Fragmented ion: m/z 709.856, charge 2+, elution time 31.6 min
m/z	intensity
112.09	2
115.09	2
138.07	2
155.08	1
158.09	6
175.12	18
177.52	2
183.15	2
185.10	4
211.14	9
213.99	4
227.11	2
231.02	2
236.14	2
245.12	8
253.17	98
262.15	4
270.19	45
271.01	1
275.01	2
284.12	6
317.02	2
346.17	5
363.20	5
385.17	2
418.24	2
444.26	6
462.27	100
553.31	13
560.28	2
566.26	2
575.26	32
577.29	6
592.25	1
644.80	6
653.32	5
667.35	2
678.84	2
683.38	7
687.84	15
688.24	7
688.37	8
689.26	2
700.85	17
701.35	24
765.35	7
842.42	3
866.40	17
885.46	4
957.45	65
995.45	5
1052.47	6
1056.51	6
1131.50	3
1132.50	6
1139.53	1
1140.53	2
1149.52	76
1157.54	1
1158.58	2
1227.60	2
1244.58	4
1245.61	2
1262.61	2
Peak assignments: 175.12 = y1, 262.15 = y2, 363.20 = y3, 462.27 = y4, 577.29 = y5, 765.35 = y7, 866.40 = y8, 995.45 = y9, 1052.47 = y10, 1149.52 = y11, 575.26 = y11 2+, 653.32 = y12 2+, 270.19 = b2, 553.31 = b5, 842.42 = b8, 957.45 = b9, 1056.51 = b10, 1244.58 = b12, 158.09 = y1-NH3, 245.12 = y2-NH3, 346.17 = y3-NH3, 444.26 = y4-H2O, 1131.50 = y11-H2O, 1132.50 = y11-NH3, 566.26 = y11-H2O 2+, 644.80 = y12-NH3 2+, 253.17 = b2-NH3, 1140.53 = b11-NH3, 700.85 = parent-H2O 2+, 701.35 = parent-NH3 2+, 155.08 = internal PG, 284.12 = internal PGE, 385.17 = internal PGET, 112.09 = imm. R-NH3
Proposed peptides:
- IRPGETGMDVTSR (confident, 99%)
PTMs: none
Calculated mass: 1417.6984 Da
Cleavages seen: 11 of 12
From protein: Kelch-like protein 20 (KLHL20, Q9Y2M5)
Species: Homo sapiens

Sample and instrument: The origin of the sample is Homo sapiens. These are HCD spectra.